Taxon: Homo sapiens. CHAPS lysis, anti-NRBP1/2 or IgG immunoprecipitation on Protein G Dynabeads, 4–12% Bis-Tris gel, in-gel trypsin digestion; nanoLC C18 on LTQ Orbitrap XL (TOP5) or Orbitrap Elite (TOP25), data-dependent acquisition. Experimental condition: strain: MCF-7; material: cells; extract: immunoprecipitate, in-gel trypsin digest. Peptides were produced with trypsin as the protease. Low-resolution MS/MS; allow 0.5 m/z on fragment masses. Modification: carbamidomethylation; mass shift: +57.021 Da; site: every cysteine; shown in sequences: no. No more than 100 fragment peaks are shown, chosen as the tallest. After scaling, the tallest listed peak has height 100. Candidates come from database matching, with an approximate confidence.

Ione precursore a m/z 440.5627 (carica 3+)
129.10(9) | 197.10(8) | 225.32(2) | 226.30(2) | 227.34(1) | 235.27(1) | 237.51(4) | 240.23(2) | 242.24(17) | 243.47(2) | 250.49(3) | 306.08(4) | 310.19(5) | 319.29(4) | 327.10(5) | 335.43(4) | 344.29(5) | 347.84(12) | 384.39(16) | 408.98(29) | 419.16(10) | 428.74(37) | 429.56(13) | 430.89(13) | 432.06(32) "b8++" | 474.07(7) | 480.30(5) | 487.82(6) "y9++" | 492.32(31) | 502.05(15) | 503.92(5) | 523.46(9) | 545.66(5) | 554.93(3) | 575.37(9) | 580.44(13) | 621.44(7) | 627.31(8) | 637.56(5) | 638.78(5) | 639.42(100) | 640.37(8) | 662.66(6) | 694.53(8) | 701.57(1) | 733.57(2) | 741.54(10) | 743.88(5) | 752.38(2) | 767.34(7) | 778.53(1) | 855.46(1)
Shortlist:
- NACLQTSSLAVR 90%
Molecular formula: C53H94N18O19S | Monoisotopic mass: 1318.6663 Da | Mass error: -0.0 ppm | Matched intensity: 7% | Backbone bonds with an ion: 2 of 11 | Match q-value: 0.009 | Neutral mass: 1318.666 Da | Residues the ladder does not order: N1-C3, L4-S8, L9-R12